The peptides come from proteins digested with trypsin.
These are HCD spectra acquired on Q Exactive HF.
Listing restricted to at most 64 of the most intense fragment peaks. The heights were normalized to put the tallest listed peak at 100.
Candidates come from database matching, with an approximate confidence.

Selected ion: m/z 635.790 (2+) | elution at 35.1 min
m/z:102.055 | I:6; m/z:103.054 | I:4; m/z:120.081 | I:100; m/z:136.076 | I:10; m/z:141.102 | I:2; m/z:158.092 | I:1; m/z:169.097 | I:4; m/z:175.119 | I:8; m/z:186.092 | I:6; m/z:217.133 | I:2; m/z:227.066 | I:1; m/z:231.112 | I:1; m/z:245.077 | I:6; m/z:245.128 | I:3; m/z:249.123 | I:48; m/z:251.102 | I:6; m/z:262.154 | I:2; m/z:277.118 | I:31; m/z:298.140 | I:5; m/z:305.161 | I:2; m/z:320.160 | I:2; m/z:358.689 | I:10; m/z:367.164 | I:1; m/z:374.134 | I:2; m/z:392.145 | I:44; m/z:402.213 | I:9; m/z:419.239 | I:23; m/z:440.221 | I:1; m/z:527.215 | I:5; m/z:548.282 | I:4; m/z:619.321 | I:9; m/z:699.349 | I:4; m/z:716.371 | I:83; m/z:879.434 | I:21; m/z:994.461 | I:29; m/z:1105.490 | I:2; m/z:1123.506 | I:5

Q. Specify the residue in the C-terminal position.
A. Arginine, symbol R.

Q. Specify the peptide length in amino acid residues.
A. It has 10 residues.

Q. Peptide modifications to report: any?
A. No, there is none to report.

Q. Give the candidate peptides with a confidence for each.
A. FEDYPAEPFR
Match probability: 99%

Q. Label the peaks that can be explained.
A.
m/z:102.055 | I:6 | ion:imm(E); m/z:103.054 | I:4 | ion:?; m/z:120.081 | I:100 | ion:imm(F); m/z:136.076 | I:10 | ion:imm(Y); m/z:141.102 | I:2 | ion:internal PA-CO; m/z:158.092 | I:1 | ion:y1-NH3; m/z:169.097 | I:4 | ion:internal PA; m/z:175.119 | I:8 | ion:y1; m/z:186.092 | I:6 | ion:?; m/z:217.133 | I:2 | ion:internal PF-CO; m/z:227.066 | I:1 | ion:internal ED-H2O; m/z:231.112 | I:1 | ion:?; m/z:245.077 | I:6 | ion:internal ED; m/z:245.128 | I:3 | ion:internal PF; m/z:249.123 | I:48 | ion:a2; m/z:251.102 | I:6 | ion:?; m/z:262.154 | I:2 | ion:?; m/z:277.118 | I:31 | ion:b2; m/z:298.140 | I:5 | ion:internal PAE; m/z:305.161 | I:2 | ion:y2-NH3; m/z:320.160 | I:2 | ion:?; m/z:358.689 | I:10 | ion:y6²⁺; m/z:367.164 | I:1 | ion:?; m/z:374.134 | I:2 | ion:b3-H2O; m/z:392.145 | I:44 | ion:b3; m/z:402.213 | I:9 | ion:y3-NH3; m/z:419.239 | I:23 | ion:y3; m/z:440.221 | I:1 | ion:y7²⁺; m/z:527.215 | I:5 | ion:?; m/z:548.282 | I:4 | ion:y4; m/z:619.321 | I:9 | ion:y5; m/z:699.349 | I:4 | ion:y6-NH3; m/z:716.371 | I:83 | ion:y6; m/z:879.434 | I:21 | ion:y7; m/z:994.461 | I:29 | ion:y8; m/z:1105.490 | I:2 | ion:y9-H2O; m/z:1123.506 | I:5 | ion:y9

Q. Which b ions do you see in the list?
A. b2 and b3.

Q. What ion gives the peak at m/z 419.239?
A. m/z 419.239 is labelled y3, which refers to the last 3 residues (PFR), charge 1+.

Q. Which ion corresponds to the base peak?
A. Ion imm(F) is the peak at m/z 120.081: the immonium ion of phenylalanine.

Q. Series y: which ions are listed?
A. y1, y3, y4, y5, y6, y7, y8 and y9.